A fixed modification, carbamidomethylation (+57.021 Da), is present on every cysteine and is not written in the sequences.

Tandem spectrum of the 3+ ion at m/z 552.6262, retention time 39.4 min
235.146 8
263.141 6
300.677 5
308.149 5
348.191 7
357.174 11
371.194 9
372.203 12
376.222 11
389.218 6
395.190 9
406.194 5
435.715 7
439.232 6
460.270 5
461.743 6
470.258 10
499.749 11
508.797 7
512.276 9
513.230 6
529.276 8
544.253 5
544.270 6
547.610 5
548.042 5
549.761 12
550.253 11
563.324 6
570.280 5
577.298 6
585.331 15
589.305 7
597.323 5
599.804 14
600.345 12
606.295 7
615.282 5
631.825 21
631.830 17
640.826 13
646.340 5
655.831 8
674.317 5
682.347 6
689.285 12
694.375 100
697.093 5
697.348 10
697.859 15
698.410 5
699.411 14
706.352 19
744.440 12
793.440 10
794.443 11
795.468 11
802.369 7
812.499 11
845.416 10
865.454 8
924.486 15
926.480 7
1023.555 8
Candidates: {"VYLQEVMVPHWVR": "99%"}
Order taken from the database: V1-Y2, Q4-E5, W11-R13
Fragment annotation: 460.270 y3; 597.323 y4; 694.375 y5; 793.440 y6; 924.486 y7; 1023.555 y8; 512.276 y8 2+; 640.826 y10 2+; 263.141 b2; 376.222 b3; 631.825 y10-H2O 2+; 845.416 b7-H2O; 235.146 a2; 357.174 QEV internal; 371.194 LQE internal; 470.258 LQEV internal

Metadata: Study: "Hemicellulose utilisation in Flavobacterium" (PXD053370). Taxon: Flavobacterium sp. F52. Conditions of this sample: strain: DSM2064 (UW101); material: whole cells; medium: minimal A medium with xyloglucan. The digesting enzyme was trypsin. Mass spectrometer used: Orbitrap Fusion.